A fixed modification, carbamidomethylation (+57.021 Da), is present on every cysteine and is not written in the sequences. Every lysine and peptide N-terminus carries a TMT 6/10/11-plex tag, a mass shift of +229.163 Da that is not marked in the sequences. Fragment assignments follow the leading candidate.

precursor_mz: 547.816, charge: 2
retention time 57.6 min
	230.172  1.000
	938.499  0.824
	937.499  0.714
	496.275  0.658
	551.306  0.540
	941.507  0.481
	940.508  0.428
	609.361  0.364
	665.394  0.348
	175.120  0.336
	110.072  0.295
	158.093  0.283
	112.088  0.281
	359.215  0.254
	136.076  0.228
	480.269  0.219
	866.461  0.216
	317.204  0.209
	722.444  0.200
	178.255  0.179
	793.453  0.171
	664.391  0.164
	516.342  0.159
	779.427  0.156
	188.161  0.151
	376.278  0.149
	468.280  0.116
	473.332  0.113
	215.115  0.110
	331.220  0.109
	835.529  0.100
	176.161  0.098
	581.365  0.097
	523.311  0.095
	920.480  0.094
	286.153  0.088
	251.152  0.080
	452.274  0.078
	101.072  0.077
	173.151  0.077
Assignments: 175.120 (y1); 317.204 (b1); 480.269 (b2); 551.306 (b3); 664.391 (b4); 158.093 (y1-NH3); 215.115 (y2-NH3); 286.153 (y3-NH3); 452.274 (a2); 523.311 (a3); 101.072 (imm(Q)); 112.088 (imm(R-NH3)); 136.076 (imm(Y)); 230.172 (cleaved tag)
Putative peptide: SYAIQAGR (confidence 99%)
Modifications: only the fixed ones; Chemical formula: C45[13C]4H80N13[15N]O14; Monoisotopic mass: 1093.6083 Da; From protein: Ribonuclease Y (rny, Q24W62); Location: 465-472; Organism: Desulfitobacterium hafniense; Residues whose order the peaks leave open: Q5-G7

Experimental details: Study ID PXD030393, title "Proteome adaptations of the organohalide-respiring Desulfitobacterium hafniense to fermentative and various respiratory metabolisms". The sample was sourced from Desulfitobacterium hafniense DCB-2. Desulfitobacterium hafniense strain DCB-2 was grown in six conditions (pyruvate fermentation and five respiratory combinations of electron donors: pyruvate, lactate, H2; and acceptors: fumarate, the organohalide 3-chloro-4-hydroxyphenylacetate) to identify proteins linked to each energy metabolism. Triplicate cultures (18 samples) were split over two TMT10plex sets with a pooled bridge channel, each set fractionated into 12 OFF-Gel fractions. Sample conditions: strain: DCB-2; material: cells; extract: OFF-Gel peptide fraction; fraction: 12. Protein digestion was performed with trypsin. Measured on Orbitrap Fusion Lumos (HCD).